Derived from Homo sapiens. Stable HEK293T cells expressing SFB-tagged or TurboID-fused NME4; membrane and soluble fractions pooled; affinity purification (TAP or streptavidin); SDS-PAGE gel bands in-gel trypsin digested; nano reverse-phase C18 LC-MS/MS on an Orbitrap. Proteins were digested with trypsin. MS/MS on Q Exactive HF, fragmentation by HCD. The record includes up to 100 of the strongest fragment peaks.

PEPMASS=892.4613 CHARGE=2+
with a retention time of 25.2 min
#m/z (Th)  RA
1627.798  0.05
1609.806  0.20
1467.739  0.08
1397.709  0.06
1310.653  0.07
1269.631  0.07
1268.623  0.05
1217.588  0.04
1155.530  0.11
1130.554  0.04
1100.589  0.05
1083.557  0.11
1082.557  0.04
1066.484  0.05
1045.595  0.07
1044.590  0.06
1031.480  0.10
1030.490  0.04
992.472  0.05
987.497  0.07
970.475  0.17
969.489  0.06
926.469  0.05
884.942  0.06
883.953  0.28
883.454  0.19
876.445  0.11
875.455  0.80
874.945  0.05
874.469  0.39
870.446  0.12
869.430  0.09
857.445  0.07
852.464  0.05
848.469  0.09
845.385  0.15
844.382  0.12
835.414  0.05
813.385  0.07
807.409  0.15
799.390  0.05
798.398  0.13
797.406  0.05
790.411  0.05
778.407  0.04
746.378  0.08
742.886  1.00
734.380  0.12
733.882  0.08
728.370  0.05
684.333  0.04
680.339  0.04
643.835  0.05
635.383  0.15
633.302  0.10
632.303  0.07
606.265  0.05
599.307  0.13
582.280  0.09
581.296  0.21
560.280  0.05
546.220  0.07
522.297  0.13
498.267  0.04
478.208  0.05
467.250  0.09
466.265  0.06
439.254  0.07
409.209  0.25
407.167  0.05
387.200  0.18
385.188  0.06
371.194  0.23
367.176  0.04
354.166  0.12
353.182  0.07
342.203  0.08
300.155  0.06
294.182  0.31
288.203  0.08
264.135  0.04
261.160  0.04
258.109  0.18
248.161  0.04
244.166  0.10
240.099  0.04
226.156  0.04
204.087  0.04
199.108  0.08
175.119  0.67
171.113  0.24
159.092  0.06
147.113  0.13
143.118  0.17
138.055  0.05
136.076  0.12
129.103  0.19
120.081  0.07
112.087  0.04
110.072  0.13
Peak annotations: 175.119 = y1, 387.200 = y3, 728.370 = y6, 987.497 = y9, 1100.589 = y10, 643.835 = y11 2+, 742.886 = y13 2+, 807.409 = y14 2+, 171.113 = b2, 300.155 = b3, 684.333 = b6, 797.406 = b7, 969.489 = b9, 1397.709 = b13, 1609.806 = b15, 798.398 = y7-NH3, 869.430 = y8-NH3, 970.475 = y9-NH3, 1082.557 = y10-H2O, 1083.557 = y10-NH3, 1269.631 = y11-NH3, 1467.739 = y13-NH3, 733.882 = y13-H2O 2+, 734.380 = y13-NH3 2+, 143.118 = a2, 883.454 = p-H2O 2+, 883.953 = p-NH3 2+, 367.176 = internal PTW-H2O, 385.188 = internal PTW, 112.087 = R-NH3 immonium, 159.092 = W immonium
Best match: AVEPTWLTASNARPDR - very strong
Mods: none; Formula: C77H122N24O25; Share of listed intensity explained: 40%; Backbone bonds with an ion: 9 of 15; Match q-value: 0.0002; From protein: DNA polymerase subunit gamma-1 (POLG, P54098); Protein positions: 854-869; Taxon: Homo sapiens; Precursor neutral mass: 1782.908 Da; Residues the ladder does not order: A1-V2, P4-T5, T8-A9, N11-R13, P14-D15